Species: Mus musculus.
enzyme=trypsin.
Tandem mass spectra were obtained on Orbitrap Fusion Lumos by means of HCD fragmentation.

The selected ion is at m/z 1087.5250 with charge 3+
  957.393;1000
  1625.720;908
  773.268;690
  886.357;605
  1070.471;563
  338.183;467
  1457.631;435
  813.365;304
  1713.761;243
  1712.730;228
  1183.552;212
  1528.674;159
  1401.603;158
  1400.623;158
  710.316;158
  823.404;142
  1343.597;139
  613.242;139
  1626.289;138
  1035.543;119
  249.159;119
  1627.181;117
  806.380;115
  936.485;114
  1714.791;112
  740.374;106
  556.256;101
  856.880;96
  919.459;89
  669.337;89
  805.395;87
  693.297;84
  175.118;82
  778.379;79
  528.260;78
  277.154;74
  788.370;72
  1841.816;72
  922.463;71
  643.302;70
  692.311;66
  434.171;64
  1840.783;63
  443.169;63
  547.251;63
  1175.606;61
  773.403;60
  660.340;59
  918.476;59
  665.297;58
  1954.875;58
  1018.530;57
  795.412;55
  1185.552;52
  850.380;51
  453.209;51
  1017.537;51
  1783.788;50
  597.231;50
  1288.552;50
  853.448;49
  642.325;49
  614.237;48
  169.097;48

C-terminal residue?
The residue is arginine (R).

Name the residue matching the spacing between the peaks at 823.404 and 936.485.
They sit 113.081 apart, and that matches leucine or isoleucine (L/I) (residue mass 113.084).

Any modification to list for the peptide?
Yep: carbamidomethylation on C21, carbamidomethylation on C26 and carbamidomethylation on C27.

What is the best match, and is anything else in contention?
LYTSNMILVSAINGASPAGGC[Carbamidomethyl]LLALC[Carbamidomethyl]C[Carbamidomethyl]DYR
Chance of being right: 0.99

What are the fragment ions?
int PA 169.097 | y1 175.118 | a2 249.159 | b2 277.154 | y2 338.183 | int TSNM 434.171 | int PAGGC[Carbamidomethyl] 443.169 | y3 453.209 | int PAGGC[Carbamidomethyl]L 556.256 | y4 613.242 | b6-H2O 692.311 | b6-NH3 693.297 | b6 710.316 | y5 773.268 | b7-H2O 805.395 | b7-NH3 806.380 | y14^2 813.365 | b7 823.404 | y15^2 856.880 | y6 886.357 | b8-H2O 918.476 | b8-NH3 919.459 | b8 936.485 | y7 957.393 | b9-H2O 1017.537 | b9-NH3 1018.530 | b9 1035.543 | y8 1070.471 | b11-H2O 1175.606 | y9 1183.552 | y10 1343.597 | y11 1400.623 | y12 1457.631 | y13 1528.674 | y14 1625.720 | y15 1712.730 | y16 1783.788 | y17 1840.783 | y18 1954.875

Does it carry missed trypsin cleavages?
No site was missed.

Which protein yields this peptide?
Enoyl-CoA delta isomerase 1, mitochondrial (Eci1, P42125), residues 122 to 151.